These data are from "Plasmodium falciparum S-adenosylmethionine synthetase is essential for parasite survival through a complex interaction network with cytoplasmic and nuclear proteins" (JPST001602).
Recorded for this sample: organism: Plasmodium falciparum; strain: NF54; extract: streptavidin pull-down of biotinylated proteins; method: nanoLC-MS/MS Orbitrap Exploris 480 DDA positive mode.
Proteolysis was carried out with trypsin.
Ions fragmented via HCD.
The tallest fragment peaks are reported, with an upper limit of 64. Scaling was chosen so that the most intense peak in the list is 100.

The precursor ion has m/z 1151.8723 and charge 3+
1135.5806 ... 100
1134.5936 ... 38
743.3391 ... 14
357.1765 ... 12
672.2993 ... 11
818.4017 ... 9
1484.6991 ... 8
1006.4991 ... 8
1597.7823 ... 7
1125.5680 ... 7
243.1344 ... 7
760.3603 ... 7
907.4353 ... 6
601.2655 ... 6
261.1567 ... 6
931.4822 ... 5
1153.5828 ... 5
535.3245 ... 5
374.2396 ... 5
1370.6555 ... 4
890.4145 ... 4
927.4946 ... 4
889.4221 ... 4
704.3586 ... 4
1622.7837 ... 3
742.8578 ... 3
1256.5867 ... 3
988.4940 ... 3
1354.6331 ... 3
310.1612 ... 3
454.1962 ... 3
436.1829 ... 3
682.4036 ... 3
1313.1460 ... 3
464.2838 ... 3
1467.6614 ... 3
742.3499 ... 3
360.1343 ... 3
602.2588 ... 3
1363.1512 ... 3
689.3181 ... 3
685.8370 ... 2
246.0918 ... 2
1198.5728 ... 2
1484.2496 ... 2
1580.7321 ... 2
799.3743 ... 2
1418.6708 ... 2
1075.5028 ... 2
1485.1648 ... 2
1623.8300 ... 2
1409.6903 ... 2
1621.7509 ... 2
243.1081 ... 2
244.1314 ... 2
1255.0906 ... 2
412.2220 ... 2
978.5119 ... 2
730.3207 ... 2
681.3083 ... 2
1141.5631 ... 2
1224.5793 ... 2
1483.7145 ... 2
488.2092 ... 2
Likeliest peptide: IENMNQTNNDLNNNNIINNMGHINTNDLNK - 0.99
Precursor mass error: +4.4 ppm; Backbone bonds with an ion: 16 of 29; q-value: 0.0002; Precursor neutral mass: 3452.595 Da; Stretches of unproven order: I1-E2, T7-N8, N9-I16, G21-H22, T25-D27, N29-K30
Identified fragments:
ion	m/z
b3	357.1765
y7	818.4017
y13	1484.6991
y14	1597.7823
y10	1125.5680
b2	243.1344
y2	261.1567
y8	931.4822
y3	374.2396
y12	1370.6555
y6	704.3586
y13++	742.8578
y11	1256.5867
y13-NH3	1467.6614
int(NMN)	360.1343
b5	602.2588
y12++	685.8370
y14-NH3	1580.7321
y19-NH3++	1075.5028
y2-NH3	244.1314
y22++	1255.0906
b6	730.3207
y26++	1483.7145
b4	488.2092